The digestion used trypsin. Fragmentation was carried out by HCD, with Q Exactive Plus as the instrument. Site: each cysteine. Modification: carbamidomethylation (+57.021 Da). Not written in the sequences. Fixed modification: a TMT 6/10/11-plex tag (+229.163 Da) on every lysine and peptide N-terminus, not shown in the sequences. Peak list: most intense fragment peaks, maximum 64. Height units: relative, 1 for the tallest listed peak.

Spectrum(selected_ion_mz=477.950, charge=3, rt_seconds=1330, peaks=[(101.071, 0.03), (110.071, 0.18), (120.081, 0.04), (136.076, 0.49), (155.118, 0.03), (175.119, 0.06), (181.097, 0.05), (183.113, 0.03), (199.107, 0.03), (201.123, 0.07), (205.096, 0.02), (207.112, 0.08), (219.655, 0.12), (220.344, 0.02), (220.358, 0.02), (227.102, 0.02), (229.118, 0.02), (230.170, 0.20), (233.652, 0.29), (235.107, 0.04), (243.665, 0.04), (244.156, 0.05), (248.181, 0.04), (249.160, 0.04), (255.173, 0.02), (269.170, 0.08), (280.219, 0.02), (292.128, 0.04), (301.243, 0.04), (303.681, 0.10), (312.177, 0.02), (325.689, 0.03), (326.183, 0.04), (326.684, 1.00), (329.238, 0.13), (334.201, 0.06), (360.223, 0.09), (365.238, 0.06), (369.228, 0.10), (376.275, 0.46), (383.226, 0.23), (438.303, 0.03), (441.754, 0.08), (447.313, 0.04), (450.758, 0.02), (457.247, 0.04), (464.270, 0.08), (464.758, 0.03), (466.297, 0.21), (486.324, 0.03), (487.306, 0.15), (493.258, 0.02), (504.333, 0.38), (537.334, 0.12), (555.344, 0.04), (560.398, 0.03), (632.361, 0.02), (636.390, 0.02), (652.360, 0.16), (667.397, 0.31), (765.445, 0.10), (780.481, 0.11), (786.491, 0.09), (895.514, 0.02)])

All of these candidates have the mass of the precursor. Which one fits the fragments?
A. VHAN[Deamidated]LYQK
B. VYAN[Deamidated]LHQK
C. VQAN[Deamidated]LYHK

Selected: A, VHAN[Deamidated]LYQK.

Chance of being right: 99%
Ions assigned: 101.07 -> Q immonium, 110.07 -> H immonium, 136.08 -> Y immonium, 201.12 -> int(N[Deamidated]L-CO), 229.12 -> int(N[Deamidated]L), 230.17 -> intact tag, 233.65 -> b2(2+), 244.16 -> y2-NH3(2+), 269.17 -> b3(2+), 292.13 -> int(YQ), 301.24 -> a1, 325.69 -> y3-NH3(2+), 326.68 -> b4(2+), 329.24 -> b1, 334.20 -> y3(2+), 376.28 -> y1, 383.23 -> b5(2+), 438.30 -> a2, 464.76 -> b6(2+), 466.30 -> b2, 486.32 -> y2-H2O, 487.31 -> y2-NH3, 504.33 -> y2, 537.33 -> b3, 652.36 -> b4, 667.40 -> y3, 765.45 -> b5, 780.48 -> y4, 895.51 -> y5